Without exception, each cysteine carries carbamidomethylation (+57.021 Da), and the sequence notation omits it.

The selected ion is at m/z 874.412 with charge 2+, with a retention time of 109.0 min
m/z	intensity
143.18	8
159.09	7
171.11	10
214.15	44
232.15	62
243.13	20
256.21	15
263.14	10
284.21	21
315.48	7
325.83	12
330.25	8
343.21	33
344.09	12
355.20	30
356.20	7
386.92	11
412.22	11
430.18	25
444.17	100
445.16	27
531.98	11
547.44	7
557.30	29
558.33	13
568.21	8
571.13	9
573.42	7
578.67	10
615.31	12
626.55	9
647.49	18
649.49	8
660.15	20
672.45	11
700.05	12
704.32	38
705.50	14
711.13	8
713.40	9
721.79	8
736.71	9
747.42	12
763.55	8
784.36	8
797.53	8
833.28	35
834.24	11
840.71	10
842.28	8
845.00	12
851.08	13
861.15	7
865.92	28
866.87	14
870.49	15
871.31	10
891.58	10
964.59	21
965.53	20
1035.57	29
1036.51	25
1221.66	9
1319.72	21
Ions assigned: y2 at 232.15, y4 at 444.17, y5 at 557.30, y6 at 704.32, y7 at 833.28, y8 at 964.59, y9 at 1035.57, y10 at 1221.66, b2 at 214.15, b3 at 343.21, b4 at 430.18, b6 at 713.40, b7 at 784.36, b4-H2O at 412.22, imm W at 159.09, y4 isotope at 445.16, y5 isotope at 558.33, y6 isotope at 705.50, y7 isotope at 834.24
Best candidate: (+43.01)-GLESPWAMEFLPDGR (0.85)
Modifications: carbamylation on the N-terminus | Calculated mass: 1746.8036 Da | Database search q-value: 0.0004

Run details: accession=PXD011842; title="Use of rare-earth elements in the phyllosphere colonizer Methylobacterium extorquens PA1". The analysed material came from Methylorubrum extorquens PA1. Experimental condition: strain: PA1; material: bacterial cells. Proteins were cut into peptides with trypsin. Acquisition details: instrument Orbitrap Fusion, fragmentation HCD. The fragment scans are low resolution (about ±0.5 m/z).